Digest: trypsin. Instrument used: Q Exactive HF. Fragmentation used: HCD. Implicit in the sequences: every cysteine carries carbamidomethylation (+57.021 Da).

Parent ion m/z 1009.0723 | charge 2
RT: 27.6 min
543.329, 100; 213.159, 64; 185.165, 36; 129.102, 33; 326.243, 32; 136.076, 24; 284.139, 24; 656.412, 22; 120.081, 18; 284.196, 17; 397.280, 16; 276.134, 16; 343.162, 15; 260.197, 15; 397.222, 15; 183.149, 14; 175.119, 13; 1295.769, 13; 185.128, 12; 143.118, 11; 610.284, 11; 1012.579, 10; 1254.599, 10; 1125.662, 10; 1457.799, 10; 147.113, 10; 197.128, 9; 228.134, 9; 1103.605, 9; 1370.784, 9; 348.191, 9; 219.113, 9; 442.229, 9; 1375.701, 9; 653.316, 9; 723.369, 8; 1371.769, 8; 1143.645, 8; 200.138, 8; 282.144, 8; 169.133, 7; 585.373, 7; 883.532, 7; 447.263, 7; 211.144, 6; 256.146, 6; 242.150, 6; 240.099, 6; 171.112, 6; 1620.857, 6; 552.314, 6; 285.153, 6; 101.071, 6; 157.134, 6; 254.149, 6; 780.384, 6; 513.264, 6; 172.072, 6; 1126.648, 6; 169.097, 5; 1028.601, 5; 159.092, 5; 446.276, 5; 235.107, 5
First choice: IVLAYSGGLDTSAIIPWLK (confident)
Mods: none; Precursor mass error: +0.2 ppm; Bond coverage: 10 of 18; Observed mass: 2016.130 Da
Peak assignments:
147.113 → y_1
260.197 → y_2
446.276 → y_3
543.329 → y_4
656.412 → y_5
1143.645 → y_10
1457.799 → y_14
1620.857 → y_15
213.159 → b_2
326.243 → b_3
397.280 → b_4
129.102 → y_1-H2O
185.165 → a_2
143.118 → internal GL-CO
157.134 → internal LA-CO
171.112 → internal GL
183.149 → internal IP-CO
185.128 → internal LA
211.144 → internal IP
228.134 → internal GGL
235.107 → internal AY
256.146 → internal PW-CO
284.139 → internal PW
284.196 → internal VLA
343.162 → internal GGLD
348.191 → internal LAY
397.222 → internal IPW
447.263 → internal VLAY
136.076 → Imm-Y
159.092 → Imm-W